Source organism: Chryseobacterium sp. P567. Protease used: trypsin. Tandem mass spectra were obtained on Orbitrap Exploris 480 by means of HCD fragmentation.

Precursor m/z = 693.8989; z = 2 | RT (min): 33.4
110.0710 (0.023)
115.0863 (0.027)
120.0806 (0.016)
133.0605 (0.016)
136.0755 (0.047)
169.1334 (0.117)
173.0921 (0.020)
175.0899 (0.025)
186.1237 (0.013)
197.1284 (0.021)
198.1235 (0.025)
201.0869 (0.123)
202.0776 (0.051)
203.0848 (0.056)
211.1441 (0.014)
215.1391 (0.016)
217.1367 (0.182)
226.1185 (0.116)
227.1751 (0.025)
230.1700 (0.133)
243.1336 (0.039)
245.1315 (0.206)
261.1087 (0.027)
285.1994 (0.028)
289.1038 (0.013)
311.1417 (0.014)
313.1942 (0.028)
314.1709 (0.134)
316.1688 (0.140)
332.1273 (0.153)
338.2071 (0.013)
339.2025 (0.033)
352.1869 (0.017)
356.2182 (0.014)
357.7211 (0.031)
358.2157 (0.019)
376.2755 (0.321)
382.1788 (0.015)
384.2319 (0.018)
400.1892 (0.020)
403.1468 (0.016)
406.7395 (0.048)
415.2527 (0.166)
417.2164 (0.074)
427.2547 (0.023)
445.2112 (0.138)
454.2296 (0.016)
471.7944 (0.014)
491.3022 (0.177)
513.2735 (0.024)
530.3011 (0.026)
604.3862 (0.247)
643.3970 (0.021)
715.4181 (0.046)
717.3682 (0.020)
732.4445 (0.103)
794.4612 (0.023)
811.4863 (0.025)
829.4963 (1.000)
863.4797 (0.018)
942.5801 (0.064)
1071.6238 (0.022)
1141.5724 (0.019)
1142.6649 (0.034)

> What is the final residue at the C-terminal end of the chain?
Lysine (K)

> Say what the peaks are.
829.4963 = y5, 376.2755 = y1, 604.3862 = y3, 245.1315 = b2, 217.1367 = a2, 491.3022 = y2, 415.2527 = y5++, 332.1273 = int. MAE, 316.1688 = b3, 445.2112 = b4, 314.1709 = int. AEL, 230.1700 = intact tag, 201.0869 = int. AE, 226.1185 = int. PQ, 732.4445 = y4, 417.2164 = a4, 942.5801 = y6, 203.0848 = int. MA, 406.7395 = y5-NH3++, 715.4181 = y4-NH3, 243.1336 = int. EL, 1142.6649 = y8, 339.2025 = int. LPQ, 198.1235 = int. PQ-CO, 175.0899 = int. MA-CO, 811.4863 = y5-H2O, 1071.6238 = y7, 173.0921 = int. AE-CO, 215.1391 = int. EL-CO, 454.2296 = int. PQLD, 211.1441 = int. LP, 471.7944 = y6++

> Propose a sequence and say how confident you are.
LMAELPQLDK[+229.1629]
Est. probability: 99%